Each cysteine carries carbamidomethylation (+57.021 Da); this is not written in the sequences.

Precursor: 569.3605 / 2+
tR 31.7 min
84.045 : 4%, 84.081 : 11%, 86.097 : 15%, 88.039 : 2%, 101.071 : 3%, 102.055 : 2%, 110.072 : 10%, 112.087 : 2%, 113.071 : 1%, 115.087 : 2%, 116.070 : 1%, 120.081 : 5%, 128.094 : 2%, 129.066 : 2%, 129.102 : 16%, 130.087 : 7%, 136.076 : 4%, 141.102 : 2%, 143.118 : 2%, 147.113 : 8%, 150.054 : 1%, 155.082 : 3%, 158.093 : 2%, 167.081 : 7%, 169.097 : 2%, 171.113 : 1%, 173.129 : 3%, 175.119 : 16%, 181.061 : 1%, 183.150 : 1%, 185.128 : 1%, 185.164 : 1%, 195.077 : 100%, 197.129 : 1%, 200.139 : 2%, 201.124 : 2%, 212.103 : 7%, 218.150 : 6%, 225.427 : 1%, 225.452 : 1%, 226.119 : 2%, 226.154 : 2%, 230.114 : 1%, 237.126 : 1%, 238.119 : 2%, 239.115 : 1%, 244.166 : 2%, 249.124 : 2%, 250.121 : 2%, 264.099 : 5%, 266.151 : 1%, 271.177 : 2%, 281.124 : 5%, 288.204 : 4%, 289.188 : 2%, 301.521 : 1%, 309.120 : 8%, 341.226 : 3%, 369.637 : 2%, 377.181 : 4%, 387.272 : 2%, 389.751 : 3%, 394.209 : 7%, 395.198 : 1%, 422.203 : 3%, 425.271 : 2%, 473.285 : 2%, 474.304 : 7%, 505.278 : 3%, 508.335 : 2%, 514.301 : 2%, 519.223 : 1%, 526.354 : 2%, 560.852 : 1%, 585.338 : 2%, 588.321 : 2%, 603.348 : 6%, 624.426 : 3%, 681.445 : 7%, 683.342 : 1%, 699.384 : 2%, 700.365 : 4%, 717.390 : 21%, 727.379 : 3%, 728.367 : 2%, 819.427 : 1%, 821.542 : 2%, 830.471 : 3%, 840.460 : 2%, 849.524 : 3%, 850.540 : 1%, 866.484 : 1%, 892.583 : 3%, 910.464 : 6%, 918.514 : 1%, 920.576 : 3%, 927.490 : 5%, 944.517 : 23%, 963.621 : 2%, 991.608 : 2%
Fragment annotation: 147.113: y(1) +K, 218.150: y(2) +A, 289.188: y(3) +A, 514.301: y(6) +GPA, 341.226: b(3) +RLA, 624.426: b(6) +ALV, 681.445: b(7) +G, 389.751: b(8)²⁺ +P, 849.524: b(9) +A, 425.271: b(9)²⁺, 920.576: b(10) +A, 991.608: b(11) +A, 129.102: y(1)-H2O, 130.087: y(1)-NH3, 200.139: y(2)-H2O, 201.124: y(2)-NH3, 271.177: y(3)-H2O, 821.542: a(9), 560.852: precursor-NH3²⁺, 84.081: K-NH3 immonium, 86.097: L/I immonium, 112.087: R-NH3 immonium
Proposed sequence: RLAALVGPAAAK
Est. probability: 90%
Modifications: none
Calculated mass: 1136.7030 Da
Mass error: +3.0 ppm
Share of listed intensity explained: 22%
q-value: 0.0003
Order not shown by the fragments: R1-A3, A4-V6

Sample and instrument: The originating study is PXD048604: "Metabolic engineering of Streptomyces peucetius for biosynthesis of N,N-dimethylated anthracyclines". The sample derives from Streptomyces peucetius subsp. caesius. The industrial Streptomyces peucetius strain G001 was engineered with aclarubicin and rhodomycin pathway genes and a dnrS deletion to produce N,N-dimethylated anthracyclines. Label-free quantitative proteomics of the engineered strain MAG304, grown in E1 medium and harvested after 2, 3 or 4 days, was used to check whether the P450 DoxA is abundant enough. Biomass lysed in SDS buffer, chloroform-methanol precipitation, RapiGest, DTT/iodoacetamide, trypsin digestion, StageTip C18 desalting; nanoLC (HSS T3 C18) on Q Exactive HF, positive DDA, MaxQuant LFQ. The digest was prepared with trypsin. Data were collected with HCD fragmentation on Q Exactive HF.